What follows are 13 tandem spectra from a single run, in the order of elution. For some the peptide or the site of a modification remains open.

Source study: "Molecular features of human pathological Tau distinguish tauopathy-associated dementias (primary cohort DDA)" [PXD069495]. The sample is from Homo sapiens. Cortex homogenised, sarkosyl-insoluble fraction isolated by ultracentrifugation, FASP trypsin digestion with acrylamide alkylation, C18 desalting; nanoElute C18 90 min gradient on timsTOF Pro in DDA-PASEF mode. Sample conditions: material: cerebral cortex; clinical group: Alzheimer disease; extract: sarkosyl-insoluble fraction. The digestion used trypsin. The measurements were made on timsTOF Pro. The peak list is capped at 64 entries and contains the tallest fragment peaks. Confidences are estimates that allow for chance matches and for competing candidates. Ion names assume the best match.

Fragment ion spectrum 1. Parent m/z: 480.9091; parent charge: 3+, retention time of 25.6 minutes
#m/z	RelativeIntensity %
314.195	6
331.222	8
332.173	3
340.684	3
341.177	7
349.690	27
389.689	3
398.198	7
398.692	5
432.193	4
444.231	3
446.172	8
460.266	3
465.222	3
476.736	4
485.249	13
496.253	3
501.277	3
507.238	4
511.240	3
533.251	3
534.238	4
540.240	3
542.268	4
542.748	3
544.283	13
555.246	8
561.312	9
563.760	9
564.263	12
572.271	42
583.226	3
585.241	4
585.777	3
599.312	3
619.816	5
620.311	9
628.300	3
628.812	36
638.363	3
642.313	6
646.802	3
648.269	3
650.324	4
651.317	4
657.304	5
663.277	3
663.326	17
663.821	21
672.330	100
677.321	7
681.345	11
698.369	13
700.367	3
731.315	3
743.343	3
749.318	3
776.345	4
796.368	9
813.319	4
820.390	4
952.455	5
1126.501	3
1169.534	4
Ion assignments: y2 +RR (331.22), y3 +E (460.27), y4 +T (561.31), y5 +H (698.37), y5²⁺ (349.69), y8²⁺ +GVD (485.25), y9²⁺ +C[Propionamide] (572.27), y10²⁺ +L (628.81), y11²⁺ +S (672.33), b7 (743.34), y2-NH3 (314.20), y4-NH3 (544.28), y5-NH3 (681.35), y5-H2O²⁺ (340.68), y5-NH3²⁺ (341.18), y6-NH3 (796.37), y6-H2O²⁺ (398.20), y6-NH3²⁺ (398.69), y8-NH3 (952.46), y8-NH3²⁺ (476.74), y9-NH3 (1126.50), y9-NH3²⁺ (563.76), y10-H2O²⁺ (619.82), y11-H2O²⁺ (663.33), y11-NH3²⁺ (663.82), b5-H2O (511.24), int. SLC[Propionamide]G (432.19), int. LC[Propionamide]GV (444.23), int. C[Propionamide]GVD (446.17), y9-NH3²⁺+i (564.26)
Candidate: PSLC[Propionamide]GVDHTERR (0.99)
Mods: propionamide on C4
Precursor error: +8.0 ppm
Backbone bonds with an ion: 8 of 11
Precursor neutral mass: 1439.705 Da

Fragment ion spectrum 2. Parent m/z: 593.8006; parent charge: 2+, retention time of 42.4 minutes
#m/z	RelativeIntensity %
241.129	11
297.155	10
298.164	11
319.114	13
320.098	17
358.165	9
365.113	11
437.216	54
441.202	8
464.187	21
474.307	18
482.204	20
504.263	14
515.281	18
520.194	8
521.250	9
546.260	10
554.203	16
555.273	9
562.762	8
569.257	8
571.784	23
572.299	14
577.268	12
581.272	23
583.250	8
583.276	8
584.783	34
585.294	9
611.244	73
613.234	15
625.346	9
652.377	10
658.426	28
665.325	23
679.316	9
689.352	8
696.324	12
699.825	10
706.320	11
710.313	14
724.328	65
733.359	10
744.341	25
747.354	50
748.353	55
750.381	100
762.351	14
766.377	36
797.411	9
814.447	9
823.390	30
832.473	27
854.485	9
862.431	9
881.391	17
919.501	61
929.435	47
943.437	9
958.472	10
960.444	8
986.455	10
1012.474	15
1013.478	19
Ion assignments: y3 +FDR (437.22), y5 +LD (665.33), y6 +T (766.38), y7 +Y (929.44), b6 (750.38), b8 +FD (1012.47), y6-H2O (748.35), b2-NH3 (241.13), b4-H2O (504.26), b6-NH3 (733.36), prec-H2O²⁺ (584.78), prec-NH3²⁺ (585.29)
Candidate: TRYTLDFDR (0.99)
Mods: none
Precursor error: +7.4 ppm
Backbone bonds with an ion: 5 of 8
Precursor neutral mass: 1185.587 Da

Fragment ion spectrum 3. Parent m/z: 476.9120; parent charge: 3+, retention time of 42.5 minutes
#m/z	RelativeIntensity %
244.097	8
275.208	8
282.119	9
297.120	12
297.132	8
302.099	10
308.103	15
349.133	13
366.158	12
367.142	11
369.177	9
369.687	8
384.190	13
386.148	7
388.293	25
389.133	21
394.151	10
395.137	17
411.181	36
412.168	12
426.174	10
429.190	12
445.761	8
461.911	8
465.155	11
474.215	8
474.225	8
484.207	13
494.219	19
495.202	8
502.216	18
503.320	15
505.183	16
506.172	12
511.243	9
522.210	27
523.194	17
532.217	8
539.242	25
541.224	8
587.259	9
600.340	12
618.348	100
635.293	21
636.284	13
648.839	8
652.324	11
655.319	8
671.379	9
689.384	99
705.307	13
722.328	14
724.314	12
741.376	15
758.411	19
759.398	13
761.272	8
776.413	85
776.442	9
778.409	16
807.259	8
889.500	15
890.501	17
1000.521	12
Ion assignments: y2 +KK (275.21), y3 +L (388.29), y4 +D (503.32), y5 +D (618.35), y6 +A (689.38), y7 +S (776.41), y8 +L (889.50), b3 +N[Ammonia-loss]QW (412.17), y5-H2O (600.34), y6-H2O (671.38), y7-H2O (758.41), y7-NH3 (759.40), b3-H2O (394.15), b3-NH3 (395.14), b4-H2O (522.21), b4-NH3 (523.19), b5-H2O (635.29), b5-NH3 (636.28), b6-H2O (722.33), int. ADD (302.10), int. SADD (389.13), y8+i (890.50)
Candidate: N[Ammonia-loss]QWQLSADDLKK (0.40); NQ[Ammonia-loss]WQLSADDLKK (0.25); NQWQ[Ammonia-loss]LSADDLKK (0.10); something unlisted (0.25)
Precursor neutral mass: 1427.714 Da

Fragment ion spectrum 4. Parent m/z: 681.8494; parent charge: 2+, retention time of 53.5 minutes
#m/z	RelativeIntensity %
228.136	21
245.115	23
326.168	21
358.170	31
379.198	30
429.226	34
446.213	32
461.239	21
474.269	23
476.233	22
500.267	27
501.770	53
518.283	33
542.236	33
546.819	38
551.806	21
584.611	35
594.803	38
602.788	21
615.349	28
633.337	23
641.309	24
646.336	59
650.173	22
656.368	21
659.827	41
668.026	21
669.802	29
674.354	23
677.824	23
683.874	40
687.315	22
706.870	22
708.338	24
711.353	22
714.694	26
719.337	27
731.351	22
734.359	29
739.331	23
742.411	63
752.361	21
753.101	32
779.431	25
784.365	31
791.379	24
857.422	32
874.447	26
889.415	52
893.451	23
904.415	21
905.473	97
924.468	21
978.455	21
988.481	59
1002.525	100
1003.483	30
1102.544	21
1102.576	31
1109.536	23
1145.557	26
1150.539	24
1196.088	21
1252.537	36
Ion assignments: y4 (474.27), y10 (1150.54), b9 (1003.48), b10 +V (1102.54)
Candidate: IVFEDGN[Deamidated]INVNK (0.30); something unlisted (0.70)
Precursor neutral mass: 1361.684 Da

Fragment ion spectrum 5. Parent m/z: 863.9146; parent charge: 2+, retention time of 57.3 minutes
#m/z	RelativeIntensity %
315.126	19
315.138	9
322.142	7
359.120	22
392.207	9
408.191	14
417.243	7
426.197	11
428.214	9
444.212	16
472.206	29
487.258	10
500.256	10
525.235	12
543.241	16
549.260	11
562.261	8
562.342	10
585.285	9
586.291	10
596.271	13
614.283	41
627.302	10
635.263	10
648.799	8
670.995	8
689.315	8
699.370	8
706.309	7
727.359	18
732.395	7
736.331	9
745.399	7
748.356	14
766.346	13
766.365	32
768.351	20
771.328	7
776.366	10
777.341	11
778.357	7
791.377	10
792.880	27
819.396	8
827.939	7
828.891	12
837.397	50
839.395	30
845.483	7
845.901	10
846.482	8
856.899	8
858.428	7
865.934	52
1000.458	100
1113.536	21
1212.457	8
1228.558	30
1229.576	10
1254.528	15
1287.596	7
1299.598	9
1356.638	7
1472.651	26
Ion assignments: y6 (766.37), y7 +A (837.40), y8 +Y (1000.46), y9 +I (1113.54), y10 +D (1228.56), y11 +A (1299.60), y12 +G (1356.64), y13²⁺ +N[Deamidated] (736.33), y14²⁺ +L (792.88), b5 (428.21), b7 +AD (614.28), b8 +I (727.36), y6-H2O (748.36), y7-H2O (819.40), b7-H2O (596.27), a8 (699.37), int. N[Deamidated]GAD (359.12)
Candidate: AALN[Deamidated]GADIYAGC[Propionamide]C[Propionamide]TLK (0.98)
Mods: deamidation on N4, propionamide on C12 and propionamide on C13
Precursor error: +4.7 ppm
Backbone bonds with an ion: 9 of 15
Precursor neutral mass: 1725.815 Da

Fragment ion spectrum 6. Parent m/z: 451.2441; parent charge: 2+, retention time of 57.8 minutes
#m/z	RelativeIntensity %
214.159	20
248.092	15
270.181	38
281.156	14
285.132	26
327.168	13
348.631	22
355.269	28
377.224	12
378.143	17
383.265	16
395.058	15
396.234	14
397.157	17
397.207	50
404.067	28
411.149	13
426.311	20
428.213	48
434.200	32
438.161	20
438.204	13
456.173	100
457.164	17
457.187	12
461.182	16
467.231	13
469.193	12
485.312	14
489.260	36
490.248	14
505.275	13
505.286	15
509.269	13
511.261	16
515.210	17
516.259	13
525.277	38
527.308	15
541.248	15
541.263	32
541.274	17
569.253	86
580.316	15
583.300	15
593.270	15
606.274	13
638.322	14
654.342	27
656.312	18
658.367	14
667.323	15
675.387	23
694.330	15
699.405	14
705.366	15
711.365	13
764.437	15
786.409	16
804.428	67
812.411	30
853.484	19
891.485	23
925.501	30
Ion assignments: y3 +MVK (377.22), y4 +Q (505.28), y6 +GL (675.39), y7 +E (804.43), b4 (397.21), b6 +QM (656.31), y6-NH3 (658.37), y7-H2O (786.41)
Candidate: PEGLQMVK (0.75); something unlisted (0.25)
Precursor neutral mass: 900.474 Da

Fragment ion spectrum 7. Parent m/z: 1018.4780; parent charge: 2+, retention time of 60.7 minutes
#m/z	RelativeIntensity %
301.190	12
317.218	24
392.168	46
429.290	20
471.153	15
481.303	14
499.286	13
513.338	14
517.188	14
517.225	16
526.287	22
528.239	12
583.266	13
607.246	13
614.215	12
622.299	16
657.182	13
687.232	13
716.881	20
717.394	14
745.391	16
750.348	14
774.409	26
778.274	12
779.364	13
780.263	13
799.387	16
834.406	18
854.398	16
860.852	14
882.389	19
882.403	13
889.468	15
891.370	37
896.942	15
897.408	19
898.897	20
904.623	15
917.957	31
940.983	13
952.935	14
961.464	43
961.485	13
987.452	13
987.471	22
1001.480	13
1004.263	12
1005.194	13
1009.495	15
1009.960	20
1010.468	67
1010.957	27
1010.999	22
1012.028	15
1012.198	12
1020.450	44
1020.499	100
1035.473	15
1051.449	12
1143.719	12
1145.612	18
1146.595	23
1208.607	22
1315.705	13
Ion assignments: y3 +GIK (317.22), y5 +PV (513.34), y7 +SC[Propionamide] (774.41), y12 (1145.61), y14 +GL (1315.71), y15²⁺ +C[Propionamide] (745.39), y19²⁺ (961.46), b7 (778.27), b8 +L (891.37), y19-NH3²⁺ (952.94), prec-H2O²⁺ (1009.50), prec-NH3²⁺ (1009.96)
Candidate: NPN[Deamidated]GYC[Propionamide]GLGGTGVSC[Propionamide]PVGIK (0.50); something unlisted (0.50)
Precursor neutral mass: 2034.941 Da

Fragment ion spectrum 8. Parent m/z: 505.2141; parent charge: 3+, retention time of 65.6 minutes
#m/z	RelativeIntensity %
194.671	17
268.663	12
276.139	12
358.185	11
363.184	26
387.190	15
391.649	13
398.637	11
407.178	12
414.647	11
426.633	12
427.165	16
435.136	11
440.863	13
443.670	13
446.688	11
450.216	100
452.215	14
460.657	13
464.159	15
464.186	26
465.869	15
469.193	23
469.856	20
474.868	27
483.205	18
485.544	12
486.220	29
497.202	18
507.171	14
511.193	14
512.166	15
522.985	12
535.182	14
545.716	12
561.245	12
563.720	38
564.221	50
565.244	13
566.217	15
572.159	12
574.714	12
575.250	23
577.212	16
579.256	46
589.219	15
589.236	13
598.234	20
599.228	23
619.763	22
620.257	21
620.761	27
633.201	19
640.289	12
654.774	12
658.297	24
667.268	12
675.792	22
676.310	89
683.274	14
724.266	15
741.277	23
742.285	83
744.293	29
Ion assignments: y3 +MGR (363.18), y4 +S (450.22), y5 +E (579.26), y6 +P (676.31), y7²⁺ +P (387.19), y11²⁺ (619.76), b2 +FQ (276.14), b6 (741.28), y5-H2O (561.25), y6-H2O (658.30), y8-NH3²⁺ (407.18), b6-NH3 (724.27)
Candidate: FQLLEGPPESMGR plus an iron(III) ion in place of three protons (+52.911 Da), site not determined (0.90)
Precursor neutral mass: 1512.620 Da

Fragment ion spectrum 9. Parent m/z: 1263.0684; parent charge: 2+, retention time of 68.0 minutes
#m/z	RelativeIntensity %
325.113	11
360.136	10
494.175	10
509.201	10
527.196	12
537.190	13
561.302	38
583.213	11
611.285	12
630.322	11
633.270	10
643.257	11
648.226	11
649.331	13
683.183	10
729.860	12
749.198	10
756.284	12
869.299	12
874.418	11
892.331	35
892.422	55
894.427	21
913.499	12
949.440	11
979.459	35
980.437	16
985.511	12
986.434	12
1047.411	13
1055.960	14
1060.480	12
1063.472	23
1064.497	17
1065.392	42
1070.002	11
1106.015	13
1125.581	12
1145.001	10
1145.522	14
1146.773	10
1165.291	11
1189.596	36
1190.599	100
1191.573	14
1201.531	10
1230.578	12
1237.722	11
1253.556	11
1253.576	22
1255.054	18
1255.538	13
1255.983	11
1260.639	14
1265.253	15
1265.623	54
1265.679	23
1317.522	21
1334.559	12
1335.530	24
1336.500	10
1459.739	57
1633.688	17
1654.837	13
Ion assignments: y5 (561.30), y8 +PM[Oxidation]S (892.42), y9 +S (979.46), y11 +PL (1189.60), y12 +A (1260.64), y14²⁺ +PT (729.86), y20²⁺ (1063.47), y21²⁺ +Y (1145.00), b9 (1065.39), b12 +PTA (1334.56), y6-H2O (630.32), y8-H2O (874.42), b12-NH3 (1317.52), prec-NH3²⁺ (1253.56), y11+i (1190.60)
Candidate: YAYFN[Deamidated]GC[Propionamide]SSPTAPLSPM[Oxidation]SPPGYK as its M+2 isotope (0.90)
Mods: deamidation on N5, propionamide on C7 and oxidation on M17
Backbone bonds with an ion: 8 of 22
Precursor neutral mass: 2524.122 Da (M+2 peak)

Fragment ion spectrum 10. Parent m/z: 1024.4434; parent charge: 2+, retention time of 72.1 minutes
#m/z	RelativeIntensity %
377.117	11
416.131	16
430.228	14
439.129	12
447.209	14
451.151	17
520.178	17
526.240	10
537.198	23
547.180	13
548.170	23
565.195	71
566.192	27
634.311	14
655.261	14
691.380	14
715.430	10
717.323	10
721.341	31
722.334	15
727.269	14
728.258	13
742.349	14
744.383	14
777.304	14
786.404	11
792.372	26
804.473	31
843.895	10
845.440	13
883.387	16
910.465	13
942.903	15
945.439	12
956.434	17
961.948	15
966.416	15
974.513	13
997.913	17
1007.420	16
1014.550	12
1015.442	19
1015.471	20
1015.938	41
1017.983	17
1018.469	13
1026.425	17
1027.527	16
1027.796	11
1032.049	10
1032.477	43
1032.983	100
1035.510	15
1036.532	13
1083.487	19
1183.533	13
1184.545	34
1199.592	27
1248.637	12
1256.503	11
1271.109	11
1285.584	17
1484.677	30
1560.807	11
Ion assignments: y5 (634.31), y6 +S (721.34), y7 +A (792.37), y9 +QY (1083.49), y10 +T (1184.55), y11 +T (1285.58), y13²⁺ +PT (742.35), b4 (451.15), b5 +N (565.20), b11 (1256.50), b5-H2O (547.18), b5-NH3 (548.17), a5 (537.20), prec-H2O²⁺ (1015.44), prec-NH3²⁺ (1015.94)
Candidate: STM[Oxidation]DNPTTTQYASLMHSF (0.90)
Mods: oxidation on M3
Precursor error: +2.9 ppm
Backbone bonds with an ion: 8 of 17
Precursor neutral mass: 2046.872 Da

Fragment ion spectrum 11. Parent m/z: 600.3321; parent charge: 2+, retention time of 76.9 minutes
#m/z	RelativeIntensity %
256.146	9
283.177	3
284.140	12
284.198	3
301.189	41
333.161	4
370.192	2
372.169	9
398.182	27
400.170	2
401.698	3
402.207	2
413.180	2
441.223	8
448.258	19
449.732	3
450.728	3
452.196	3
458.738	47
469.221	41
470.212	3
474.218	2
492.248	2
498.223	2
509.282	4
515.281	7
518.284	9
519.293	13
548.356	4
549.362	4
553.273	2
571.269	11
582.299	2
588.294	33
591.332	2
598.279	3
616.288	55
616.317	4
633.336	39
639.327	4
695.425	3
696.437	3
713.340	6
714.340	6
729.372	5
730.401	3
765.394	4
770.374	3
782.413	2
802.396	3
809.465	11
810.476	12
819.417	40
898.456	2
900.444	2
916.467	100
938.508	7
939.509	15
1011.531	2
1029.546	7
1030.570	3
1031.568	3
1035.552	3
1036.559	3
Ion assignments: y3 +PGK (301.19), y4 +F (448.26), y5 +A (519.29), y6 +N (633.34), y7 +W (819.42), y8 +P (916.47), y8²⁺ (458.74), y9 +I (1029.55), y9²⁺ (515.28), b3 +GII (284.20), y3-H2O (283.18), y6-NH3 (616.32), y7-NH3 (802.40), y7-NH3²⁺ (401.70), b10-H2O (1035.55), prec-H2O²⁺ (591.33), int. PW-CO (256.15), int. PW (284.14), int. WNA (372.17), int. PWN (398.18), int. PWNA (469.22), int. PWNAF (616.29), int. PWNAFP (713.34), b10-H2O+i (1036.56)
Candidate: GIIPWNAFPGK (0.99)
Mods: none
Precursor error: -0.2 ppm
Backbone bonds with an ion: 7 of 10
Precursor neutral mass: 1198.650 Da

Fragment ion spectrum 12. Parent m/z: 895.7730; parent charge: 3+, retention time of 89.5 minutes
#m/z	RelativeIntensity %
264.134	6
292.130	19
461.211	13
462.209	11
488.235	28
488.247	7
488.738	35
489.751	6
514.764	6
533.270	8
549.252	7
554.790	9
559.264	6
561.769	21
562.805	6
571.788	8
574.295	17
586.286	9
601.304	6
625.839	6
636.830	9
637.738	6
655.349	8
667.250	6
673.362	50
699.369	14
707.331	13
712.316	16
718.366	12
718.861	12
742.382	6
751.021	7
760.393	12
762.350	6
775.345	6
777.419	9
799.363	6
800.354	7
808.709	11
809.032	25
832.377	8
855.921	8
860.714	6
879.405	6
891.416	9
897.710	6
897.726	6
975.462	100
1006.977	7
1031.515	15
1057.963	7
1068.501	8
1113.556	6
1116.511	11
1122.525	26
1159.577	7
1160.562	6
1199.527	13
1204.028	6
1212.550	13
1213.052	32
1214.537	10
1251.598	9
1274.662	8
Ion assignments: y9 (975.46), y9²⁺ (488.24), y10 +F (1122.53), y10²⁺ (561.77), y12²⁺ +YQ (707.33), y18²⁺ (1006.98), b4 (461.21), b5 +L (574.30), b6 +V (673.36), b7 +S (760.39), b10 +N[Deamidated]GV (1031.52), b11 +Q (1159.58), b6-H2O (655.35), b7-H2O (742.38), int. QIYQ (533.27)
Candidate: LMSELVSN[Deamidated]GVQIYQFPTDDDTIAK (0.85); something unlisted (0.15)
Mods: deamidation on N8
Precursor error: +3.0 ppm
Backbone bonds with an ion: 9 of 23
Precursor neutral mass: 2684.297 Da

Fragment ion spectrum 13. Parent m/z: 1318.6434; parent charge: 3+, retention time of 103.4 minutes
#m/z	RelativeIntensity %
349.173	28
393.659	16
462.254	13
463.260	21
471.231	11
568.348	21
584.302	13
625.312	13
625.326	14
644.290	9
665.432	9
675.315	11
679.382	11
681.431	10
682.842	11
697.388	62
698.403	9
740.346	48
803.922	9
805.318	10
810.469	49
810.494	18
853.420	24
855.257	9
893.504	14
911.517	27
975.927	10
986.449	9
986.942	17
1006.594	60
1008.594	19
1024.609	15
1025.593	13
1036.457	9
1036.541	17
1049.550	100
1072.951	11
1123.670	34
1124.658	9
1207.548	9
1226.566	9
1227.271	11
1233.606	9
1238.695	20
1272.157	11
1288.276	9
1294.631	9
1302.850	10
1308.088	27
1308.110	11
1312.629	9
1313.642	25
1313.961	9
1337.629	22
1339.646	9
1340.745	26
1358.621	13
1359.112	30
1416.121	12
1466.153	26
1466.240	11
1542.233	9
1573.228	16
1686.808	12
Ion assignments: y3 +DSK (349.17), y4 +I (462.25), y5 +Y (625.31), y6 +D (740.35), y7 +I (853.42), y9 +PV (1049.55), y16²⁺ (986.45), y23²⁺ (1308.09), y24²⁺ +T (1358.62), y25²⁺ +D (1416.12), b6 (584.30), b7 +L (697.39), b8 +L (810.47), b9 +T (911.52), b10 +I (1024.61), b11 +V (1123.67), b12 +D (1238.70), b7-H2O (679.38), b9-H2O (893.50), b10-H2O (1006.59), prec-H2O³⁺ (1312.63), y16²⁺+i (986.94), y24²⁺+i (1359.11)
Candidate: EGGVQLLLTIVDTPGFGDAVDNSNC[Propionamide]W[Trp->Kynurenin]QPVIDYIDSK (0.35); something unlisted (0.65)
Precursor neutral mass: 3952.908 Da